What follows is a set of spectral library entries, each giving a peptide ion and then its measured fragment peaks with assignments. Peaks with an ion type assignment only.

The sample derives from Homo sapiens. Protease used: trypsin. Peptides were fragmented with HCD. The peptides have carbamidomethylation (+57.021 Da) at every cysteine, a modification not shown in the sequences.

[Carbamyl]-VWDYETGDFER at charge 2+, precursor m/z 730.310
120.081 = 125 (F immonium),
136.076 = 157 (Y immonium),
143.082 = 171 (b1),
159.092 = 999 (W immonium),
175.119 = 219 (y1),
274.103 = 55 (int(TGD)),
274.120 = 99 (int(WD-CO)),
286.155 = 65 (y2-H2O),
293.113 = 70 (int(YE)),
302.113 = 343 (int(WD)),
304.162 = 45 (y2),
329.162 = 41 (b2),
408.140 = 44 (int(DYE)),
444.188 = 75 (b3),
451.229 = 402 (y3),
566.258 = 98 (y4),
623.278 = 282 (y5),
706.311 = 98 (y6-H2O),
724.326 = 457 (y6),
835.358 = 194 (y7-H2O),
853.368 = 390 (y7),
998.422 = 120 (y8-H2O),
1016.432 = 629 (y8),
1113.453 = 122 (y9-H2O),
1131.460 = 559 (y9),
1317.538 = 245 (y10)
Match confidence: very strong, 99%

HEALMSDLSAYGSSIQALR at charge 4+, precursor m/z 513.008
101.072 = 75 (Q immonium),
104.054 = 233 (M immonium),
110.072 = 200 (H immonium),
131.082 = 101 (int(SA-CO)),
136.076 = 958 (Y immonium),
157.134 = 56 (int(AL-CO)),
159.077 = 65 (int(SA)),
173.129 = 128 (int(LS-CO)),
175.119 = 312 (y1),
183.113 = 68 (int(LS-H2O)),
185.129 = 51 (int(AL)),
201.124 = 134 (int(LS)),
203.067 = 76 (int(SD)),
207.113 = 152 (int(AY-CO)),
221.092 = 92 (int(YG)),
235.108 = 53 (int(AY)),
242.150 = 44 (int(IQ)),
249.098 = 50 (b2-H2O),
267.109 = 217 (b2),
271.177 = 55 (y2-NH3),
288.203 = 133 (y2),
320.137 = 89 (b3-H2O),
338.146 = 184 (b3),
359.241 = 406 (y3),
423.236 = 77 (a4),
451.231 = 548 (b4),
469.289 = 82 (y4-H2O),
470.272 = 159 (y4-NH3),
483.722 = 104 (b9-H2O^2),
487.300 = 999 (y4),
492.728 = 67 (b9^2),
519.241 = 91 (b10-H2O^2),
582.272 = 274 (b5),
600.384 = 201 (y5),
651.297 = 49 (b6-H2O),
669.302 = 62 (b6),
687.416 = 205 (y6),
766.317 = 68 (b7-H2O),
774.448 = 183 (y7),
784.331 = 652 (b7),
813.459 = 63 (y8-H2O),
831.469 = 522 (y8),
897.416 = 93 (b8),
966.434 = 93 (b9-H2O),
984.443 = 46 (b9),
994.534 = 151 (y9),
1037.473 = 108 (b10-H2O),
1055.486 = 112 (b10)
Match confidence: very strong, 99%